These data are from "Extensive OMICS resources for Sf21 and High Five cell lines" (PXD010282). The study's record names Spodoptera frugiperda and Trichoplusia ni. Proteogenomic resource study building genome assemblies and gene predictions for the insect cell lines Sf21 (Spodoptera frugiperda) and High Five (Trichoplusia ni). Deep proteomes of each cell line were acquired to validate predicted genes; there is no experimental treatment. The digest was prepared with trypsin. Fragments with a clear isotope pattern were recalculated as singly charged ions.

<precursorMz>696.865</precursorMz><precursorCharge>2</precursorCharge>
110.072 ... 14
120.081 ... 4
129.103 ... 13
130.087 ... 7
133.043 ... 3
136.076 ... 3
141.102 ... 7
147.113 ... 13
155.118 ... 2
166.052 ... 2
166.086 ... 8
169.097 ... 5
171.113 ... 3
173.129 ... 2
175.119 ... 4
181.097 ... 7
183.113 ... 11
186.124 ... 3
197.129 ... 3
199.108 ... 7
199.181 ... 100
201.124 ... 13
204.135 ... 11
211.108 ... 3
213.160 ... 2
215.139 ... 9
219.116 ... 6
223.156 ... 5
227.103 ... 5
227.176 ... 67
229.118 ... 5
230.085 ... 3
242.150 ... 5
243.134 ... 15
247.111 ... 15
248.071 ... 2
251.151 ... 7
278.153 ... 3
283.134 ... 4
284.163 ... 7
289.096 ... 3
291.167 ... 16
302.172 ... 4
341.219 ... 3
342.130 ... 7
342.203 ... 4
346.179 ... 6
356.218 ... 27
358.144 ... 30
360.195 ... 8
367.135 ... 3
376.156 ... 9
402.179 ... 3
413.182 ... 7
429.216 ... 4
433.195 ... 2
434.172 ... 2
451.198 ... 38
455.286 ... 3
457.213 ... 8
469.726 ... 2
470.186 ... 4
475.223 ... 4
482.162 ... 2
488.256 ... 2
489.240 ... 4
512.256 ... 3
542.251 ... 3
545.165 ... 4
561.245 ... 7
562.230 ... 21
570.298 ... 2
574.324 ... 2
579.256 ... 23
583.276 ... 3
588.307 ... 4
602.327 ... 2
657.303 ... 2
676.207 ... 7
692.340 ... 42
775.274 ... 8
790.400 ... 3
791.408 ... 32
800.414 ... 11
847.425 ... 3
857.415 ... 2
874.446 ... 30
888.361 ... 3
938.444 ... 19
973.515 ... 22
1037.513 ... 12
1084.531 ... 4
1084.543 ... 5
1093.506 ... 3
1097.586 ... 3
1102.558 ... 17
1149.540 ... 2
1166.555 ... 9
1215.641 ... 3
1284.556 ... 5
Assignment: LLEVM[+15.9949]VLQC[+57.0215]SGK
Certainty: firm
Modified residues: oxidation on M5 and carbamidomethylation on C9; Chemical formula: C59H105N15O19S2; Explained intensity: 75%; Backbone bonds with an ion: 10 of 11; Observed mass: 1391.715 Da
Annotation:
* 129.103 = y1-H2O
* 130.087 = y1-NH3
* 133.043 = C(cam) immonium
* 147.113 = y1
* 186.124 = y2-H2O
* 199.181 = a2
* 201.124 = int. EV-CO
* 204.135 = y2
* 211.108 = int. EV-H2O
* 213.160 = int. VL
* 215.139 = int. LE-CO
* 219.116 = int. VM[+15.9949]-CO
* 227.176 = b2
* 229.118 = int. EV
* 242.150 = int. LQ
* 243.134 = int. LE
* 247.111 = int. VM[+15.9949]
* 248.071 = int. C[+57.0215]S
* 289.096 = int. QC[+57.0215]
* 291.167 = y3
* 341.219 = int. VLQ
* 342.203 = int. LEV
* 346.179 = int. VM[+15.9949]V
* 356.218 = b3
* 358.144 = int. EVM[+15.9949]-H2O
* 360.195 = int. M[+15.9949]VL
* 376.156 = int. EVM[+15.9949]
* 402.179 = int. LQC[+57.0215]
* 434.172 = y4-NH3
* 451.198 = y4
* 455.286 = b4
* 469.726 = y8^2
* 475.223 = int. EVM[+15.9949]V
* 488.256 = int. M[+15.9949]VLQ
* 489.240 = int. LEVM[+15.9949]
* 561.245 = y5-H2O
* 562.230 = y5-NH3
* 574.324 = a5
* 579.256 = y5
* 602.327 = b5
* 692.340 = y6
* 791.408 = y7
* 874.446 = y8-CH4SO
* 938.444 = y8
* 973.515 = y9-CH4SO
* 1037.513 = y9
* 1102.558 = b9
* 1166.555 = y10
* 1215.641 = y11-CH4SO